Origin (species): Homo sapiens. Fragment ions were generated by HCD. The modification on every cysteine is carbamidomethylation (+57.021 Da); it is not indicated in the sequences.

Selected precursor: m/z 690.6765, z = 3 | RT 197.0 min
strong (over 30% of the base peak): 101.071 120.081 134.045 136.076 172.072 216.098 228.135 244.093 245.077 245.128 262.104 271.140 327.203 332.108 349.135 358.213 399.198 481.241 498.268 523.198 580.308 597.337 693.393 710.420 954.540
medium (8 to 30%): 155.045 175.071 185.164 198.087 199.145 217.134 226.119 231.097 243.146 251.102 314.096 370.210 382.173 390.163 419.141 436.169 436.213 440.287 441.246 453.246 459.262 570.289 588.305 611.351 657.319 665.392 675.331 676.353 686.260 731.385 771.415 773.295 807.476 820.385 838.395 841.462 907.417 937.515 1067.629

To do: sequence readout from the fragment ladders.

The precursor ion at m/z 690.6765 carries charge 3+, so its neutral mass is 2069.008 Da.

y ladder, starting at 19.018 for water plus a proton, read from the C-terminus:
y1 134.045: +115.027 = D
y2 262.104: +128.059 = Q
y3 349.135: +87.031 = S
y4 436.169: +87.034 = S
y5 523.198: +87.029 = S
y6 686.260: +163.062 = Y
y7 773.295: +87.035 = S
The last y ion falls 1296.72 short of MH+, which corresponds to an open gap

The b series is read from the N-terminus and starts from a proton (1.007):
b2 172.072: +171.065 = a gap (could be G + N, in either order)
b3 271.140: +99.068 = V
b4 399.198: +128.058 = Q
b5 498.268: +99.070 = V
b6 597.337: +99.069 = V
b7 710.420: +113.083 = L/I
b8 807.476: +97.056 = P
b9 954.540: +147.064 = F
b10 1067.629: +113.089 = L/I

Across the two ladders, b 1067.629 to the complement of y 773.295: 230.10 = a gap (could be E + T, or M + V, in either order)

That gives [171.065 Da]VQVVLPFL[230.10 Da]SYSSSQD; these steps do not settle the rest. I and L are not distinguished.

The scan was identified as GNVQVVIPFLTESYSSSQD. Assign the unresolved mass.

171.065 = GN (calculated 171.064)
230.10 = TE (calculated 230.090)
Total: 2068.995 Da calculated, 2069.008 Da from the precursor.

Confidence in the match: 0.99
Peak identities: b2 = 172.07, b7 = 710.42, b6 = 597.34, y2-NH3 = 245.08, b3 = 271.14, immonium Y = 136.08, y2 = 262.10, int. SQ = 216.10, b6-NH3 = 580.31, b5-NH3 = 481.24, y2-H2O = 244.09, b7-NH3 = 693.39, b9 = 954.54, y1 = 134.05, b5 = 498.27, y3-NH3 = 332.11, int. VQ = 228.14, immonium F = 120.08, immonium Q = 101.07, int. PF = 245.13, b4 = 399.20, int. VQV = 327.20, int. IPF = 358.21, y3 = 349.14, y5 = 523.20, b4-NH3 = 382.17, int. NVQV = 441.25, int. PF-CO = 217.13, int. PFLTE = 588.31, int. SS = 175.07, a3 = 243.15, int. PFLTES = 675.33, y6 = 686.26, int. TE = 231.10, int. VV = 199.15, y7 = 773.30, int. SY = 251.10, b9-NH3 = 937.52, int. PFLT = 459.26, int. QVVI = 440.29, b10 = 1067.63, y4 = 436.17, int. SQ-H2O = 198.09, int. SSSQ = 390.16, y4-NH3 = 419.14, b2-NH3 = 155.05, b8 = 807.48